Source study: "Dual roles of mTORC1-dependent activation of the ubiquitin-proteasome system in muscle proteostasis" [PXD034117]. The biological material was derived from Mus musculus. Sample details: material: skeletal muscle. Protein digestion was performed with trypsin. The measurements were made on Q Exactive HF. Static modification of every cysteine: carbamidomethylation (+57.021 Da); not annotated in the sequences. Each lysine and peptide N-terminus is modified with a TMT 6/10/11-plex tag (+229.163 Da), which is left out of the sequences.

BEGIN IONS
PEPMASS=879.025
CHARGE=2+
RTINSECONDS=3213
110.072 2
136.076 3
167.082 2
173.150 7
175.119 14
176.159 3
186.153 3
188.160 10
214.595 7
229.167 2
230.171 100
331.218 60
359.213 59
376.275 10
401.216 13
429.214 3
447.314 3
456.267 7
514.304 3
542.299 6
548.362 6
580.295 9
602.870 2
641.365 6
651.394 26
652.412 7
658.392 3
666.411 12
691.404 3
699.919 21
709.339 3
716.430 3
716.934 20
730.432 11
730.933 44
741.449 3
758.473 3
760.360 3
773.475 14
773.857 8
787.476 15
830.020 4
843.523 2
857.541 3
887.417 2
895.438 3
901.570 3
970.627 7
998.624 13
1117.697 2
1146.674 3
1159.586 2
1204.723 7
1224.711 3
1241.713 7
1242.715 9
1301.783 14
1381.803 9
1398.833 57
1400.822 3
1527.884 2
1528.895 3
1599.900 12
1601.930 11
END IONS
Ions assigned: {"y1": 175.119, "whole tag": 230.171, "a1": 331.218, "b1": 359.213, "y3": 401.216, "int(PPSF)": 429.214, "b2": 456.267, "int(PPSFL)": 542.299, "y8^2": 602.870, "int(PPSFLV)": 641.365, "y9^2": 651.394, "y10-NH3^2": 691.404, "y10^2": 699.919, "y4-NH3": 741.449, "y4": 758.473, "y5": 857.541, "int(PSFLVK)": 901.570, "y6": 970.627, "y7": 1117.697, "y8": 1204.723, "y9": 1301.783, "y10-NH3": 1381.803, "y10": 1398.833}
Best match: EPPSFLVKPER
Match confidence: almost certain, 99%
Modifications: only the fixed ones
Calculated mass: 1756.0289 Da
Matched intensity: 59%
Protein match: Titin (Ttn, A2ASS6)
Protein's organism: Mus musculus
Residues whose order the peaks leave open: P9-E10